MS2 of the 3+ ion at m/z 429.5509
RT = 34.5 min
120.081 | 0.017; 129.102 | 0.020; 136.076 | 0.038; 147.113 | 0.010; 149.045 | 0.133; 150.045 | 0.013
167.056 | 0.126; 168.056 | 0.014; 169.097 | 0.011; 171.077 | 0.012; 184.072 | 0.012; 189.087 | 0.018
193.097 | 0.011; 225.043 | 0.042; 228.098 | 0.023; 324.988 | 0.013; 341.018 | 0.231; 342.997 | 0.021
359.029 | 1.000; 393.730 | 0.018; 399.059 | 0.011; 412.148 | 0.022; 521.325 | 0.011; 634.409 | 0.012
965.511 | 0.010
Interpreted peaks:
147.113,y1
521.325,y4
634.409,y5
965.511,y8
129.102,y1-H2O
120.081,imm F
136.076,imm Y
Peptide: TGYSN[Deamidated]ELAFRK
Certainty: favoured, 70%
Neutral mass: 1285.631 Da

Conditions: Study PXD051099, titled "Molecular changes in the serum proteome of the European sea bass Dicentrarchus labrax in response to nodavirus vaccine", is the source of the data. The sample comes from Dicentrarchus labrax. The sample: material: blood serum. Digest: trypsin. Tandem mass spectra were obtained on Orbitrap Exploris 480.